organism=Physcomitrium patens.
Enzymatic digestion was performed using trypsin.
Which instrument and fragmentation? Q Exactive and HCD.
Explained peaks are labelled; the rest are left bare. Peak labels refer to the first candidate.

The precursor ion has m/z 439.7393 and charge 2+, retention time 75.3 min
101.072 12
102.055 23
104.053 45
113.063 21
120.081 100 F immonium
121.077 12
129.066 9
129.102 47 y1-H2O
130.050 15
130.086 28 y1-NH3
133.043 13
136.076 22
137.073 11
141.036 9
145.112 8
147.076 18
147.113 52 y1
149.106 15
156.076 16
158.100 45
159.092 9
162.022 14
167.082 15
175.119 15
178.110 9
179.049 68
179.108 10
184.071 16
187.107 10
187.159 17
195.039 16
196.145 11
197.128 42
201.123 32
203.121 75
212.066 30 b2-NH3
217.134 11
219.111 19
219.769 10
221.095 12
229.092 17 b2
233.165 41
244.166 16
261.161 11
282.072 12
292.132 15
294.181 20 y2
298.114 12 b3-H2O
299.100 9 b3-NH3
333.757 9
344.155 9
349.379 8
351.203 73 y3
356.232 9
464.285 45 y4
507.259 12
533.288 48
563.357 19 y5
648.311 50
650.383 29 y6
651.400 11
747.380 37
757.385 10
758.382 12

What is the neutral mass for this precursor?
With 1.00728 as the proton mass, (m/z − 1.00728) × 2 = 877.464 Da.

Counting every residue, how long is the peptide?
8 residues.

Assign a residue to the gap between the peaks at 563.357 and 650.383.
Gap of 87.026 observed, consistent with residue mass 87.032 for serine (S).

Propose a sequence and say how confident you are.
NNSVIGFK, confident, 99%

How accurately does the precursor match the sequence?
The theoretical m/z is 439.7402, which gives an error of -2.0 ppm.

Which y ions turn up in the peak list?
y1, y2, y3, y4, y5 and y6.

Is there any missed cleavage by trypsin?
It has none.

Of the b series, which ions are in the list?
b2.